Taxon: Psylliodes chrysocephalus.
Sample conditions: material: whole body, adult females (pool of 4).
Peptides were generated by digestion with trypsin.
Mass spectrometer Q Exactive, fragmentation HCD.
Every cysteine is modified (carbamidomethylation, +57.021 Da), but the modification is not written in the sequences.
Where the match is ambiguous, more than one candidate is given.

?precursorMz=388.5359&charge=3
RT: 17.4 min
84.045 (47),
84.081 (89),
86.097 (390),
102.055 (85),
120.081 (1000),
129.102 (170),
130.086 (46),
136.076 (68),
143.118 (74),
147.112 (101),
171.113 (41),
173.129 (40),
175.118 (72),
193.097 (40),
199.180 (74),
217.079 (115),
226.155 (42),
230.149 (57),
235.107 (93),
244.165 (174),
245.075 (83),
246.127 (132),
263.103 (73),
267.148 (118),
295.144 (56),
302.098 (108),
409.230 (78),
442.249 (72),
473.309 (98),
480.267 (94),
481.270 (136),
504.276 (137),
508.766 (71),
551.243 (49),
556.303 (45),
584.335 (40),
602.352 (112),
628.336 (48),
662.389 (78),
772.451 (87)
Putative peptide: FDEGLETKPK - very high
Molecular formula: C52H82N12O18; Calculated mass: 1162.5870 Da; Backbone bonds with an ion: 7 of 9; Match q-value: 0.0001; Protein: Obscurin (PSYICH_LOCUS8494, A0A9P0GFX6); Location: 3029-3038; Species: Psylliodes chrysocephalus; Observed mass: 1162.586 Da; Order not shown by the fragments: G4-L5, T7-K8
Fragment ions: immonium F 120.081 | immonium L/I 86.097 | y2 244.165 | y1-H2O 129.102 | y5 602.352 | internal DEG 302.098 | y1 147.112 | y4 473.309 | a2 235.107 | immonium K-NH3 84.081 | y7 772.451 | immonium E 102.055 | internal DE 245.075 | internal GL-CO 143.118 | b2 263.103 | y8-H2O++ 442.249 | y9++ 508.766 | internal TK 230.149 | immonium E-H2O 84.045 | y1-NH3 130.086 | y2-H2O 226.155 | internal GL 171.113 | y5-H2O 584.335